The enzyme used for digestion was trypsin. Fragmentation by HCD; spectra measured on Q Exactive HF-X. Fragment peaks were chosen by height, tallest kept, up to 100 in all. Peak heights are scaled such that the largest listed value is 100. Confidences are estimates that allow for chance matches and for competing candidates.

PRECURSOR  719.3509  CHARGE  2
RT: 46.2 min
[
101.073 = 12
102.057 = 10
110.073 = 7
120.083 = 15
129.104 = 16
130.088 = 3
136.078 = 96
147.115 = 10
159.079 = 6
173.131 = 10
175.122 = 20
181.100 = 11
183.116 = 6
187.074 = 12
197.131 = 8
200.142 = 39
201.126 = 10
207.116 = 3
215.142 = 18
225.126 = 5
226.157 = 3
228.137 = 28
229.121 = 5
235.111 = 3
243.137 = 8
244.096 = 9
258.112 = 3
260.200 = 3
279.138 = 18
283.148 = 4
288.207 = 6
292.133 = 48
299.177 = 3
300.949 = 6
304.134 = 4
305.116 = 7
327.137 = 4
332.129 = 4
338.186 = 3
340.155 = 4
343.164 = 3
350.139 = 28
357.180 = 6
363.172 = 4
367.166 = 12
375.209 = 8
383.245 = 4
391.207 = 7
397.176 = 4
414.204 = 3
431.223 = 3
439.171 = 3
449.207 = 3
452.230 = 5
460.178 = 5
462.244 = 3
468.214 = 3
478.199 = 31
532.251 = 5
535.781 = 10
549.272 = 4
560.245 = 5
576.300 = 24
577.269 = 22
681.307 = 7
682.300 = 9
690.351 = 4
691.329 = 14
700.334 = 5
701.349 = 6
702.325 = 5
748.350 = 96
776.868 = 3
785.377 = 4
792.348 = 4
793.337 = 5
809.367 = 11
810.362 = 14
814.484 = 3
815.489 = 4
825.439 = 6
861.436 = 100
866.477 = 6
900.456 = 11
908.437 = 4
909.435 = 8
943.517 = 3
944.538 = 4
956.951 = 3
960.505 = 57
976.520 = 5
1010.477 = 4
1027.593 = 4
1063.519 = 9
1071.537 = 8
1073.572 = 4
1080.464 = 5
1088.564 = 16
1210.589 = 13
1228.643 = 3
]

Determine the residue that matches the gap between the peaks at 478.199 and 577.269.
They sit 99.070 apart, and that matches valine (V) (residue mass 99.068).

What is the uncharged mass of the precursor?
Evaluating 2 × (m/z − 1.00728) gives 1436.687 Da.

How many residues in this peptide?
It has 12 residues.

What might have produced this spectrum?
DAYQVLGDC[Carbamidomethyl]QLR, 99%

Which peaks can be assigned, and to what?
101.07  imm Q
136.08  imm Y
159.08  a2
175.12  y1
187.07  b2
200.14  QV-CO internal
207.12  AY-CO internal
228.14  QV internal
235.11  AY internal
288.21  y2
292.13  YQ internal
332.13  b3-H2O
350.14  b3
363.17  AYQ internal
431.22  y7++
462.24  AYQV internal
478.20  b4
535.78  y9-H2O++
549.27  a5
560.25  b5-NH3
576.30  y4
577.27  b5
690.35  b6
691.33  y5
748.35  y6
861.44  y7
960.51  y8
1071.54  y9-NH3
1088.56  y9

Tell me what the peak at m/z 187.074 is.
The peak at m/z 187.074 belongs to b2, i.e. the first 2 residues (DA), charge 1+.

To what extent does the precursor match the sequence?
From the calculated m/z, 719.3432, an error of +10.7 ppm follows.